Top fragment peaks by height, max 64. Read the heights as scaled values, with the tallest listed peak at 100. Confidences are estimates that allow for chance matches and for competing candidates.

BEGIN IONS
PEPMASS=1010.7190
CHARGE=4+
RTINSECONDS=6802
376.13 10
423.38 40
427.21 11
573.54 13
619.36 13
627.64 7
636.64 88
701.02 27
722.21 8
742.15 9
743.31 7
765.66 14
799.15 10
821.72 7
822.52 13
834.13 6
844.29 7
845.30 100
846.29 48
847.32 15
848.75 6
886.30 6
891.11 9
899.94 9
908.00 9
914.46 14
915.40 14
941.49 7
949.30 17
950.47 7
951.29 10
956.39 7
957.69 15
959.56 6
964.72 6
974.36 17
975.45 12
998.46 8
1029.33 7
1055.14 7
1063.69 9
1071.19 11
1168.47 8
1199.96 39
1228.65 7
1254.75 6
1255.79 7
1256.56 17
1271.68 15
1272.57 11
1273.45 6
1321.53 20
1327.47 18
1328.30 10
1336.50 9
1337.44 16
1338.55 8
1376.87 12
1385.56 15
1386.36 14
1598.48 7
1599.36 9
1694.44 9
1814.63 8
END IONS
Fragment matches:
376.13,y1
423.38,y5++
573.54,b3
619.36,y3
636.64,y9++
701.02,y10++
765.66,y11++
845.30,y5
846.29,y5 isotope
914.46,b6
956.39,y6-H2O
974.36,y6
975.45,y6 isotope
1029.33,b7
1063.69,y16++
1071.19,b16++
1199.96,b18++
1254.75,y9-NH3
1256.56,b19++
1271.68,y9
1272.57,y9 isotope
1336.50,b21-H3PO4++
1385.56,b21++
1598.48,b25++
Proposed sequence: [+229.1629]-ETINNLDTS[+79.9663]SS[+79.9663]DFTILQEIEEPSLEPENEK[+229.1629]
Chance of being right: 20%
Alternatives: [+229.1629]-ETINNLDTS[+79.9663]S[+79.9663]SDFTILQEIEEPSLEPENEK[+229.1629] 15%; [+229.1629]-ETINNLDTSS[+79.9663]S[+79.9663]DFTILQEIEEPSLEPENEK[+229.1629] 15%; [+229.1629]-ETINNLDT[+79.9663]S[+79.9663]SSDFTILQEIEEPSLEPENEK[+229.1629] 10%
The fragments leave the site open.
Observed mass: 4038.847 Da

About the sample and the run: Organism(s): Homo sapiens. Sample conditions: strain: HEK293T; material: cells; extract: phosphopeptide enrichment (Fe-NTA); fraction: 4. Proteins were digested with trypsin. The spectra come from Orbitrap Fusion Lumos, and fragmentation was by CID. The fragment scans are low resolution (about ±0.5 m/z).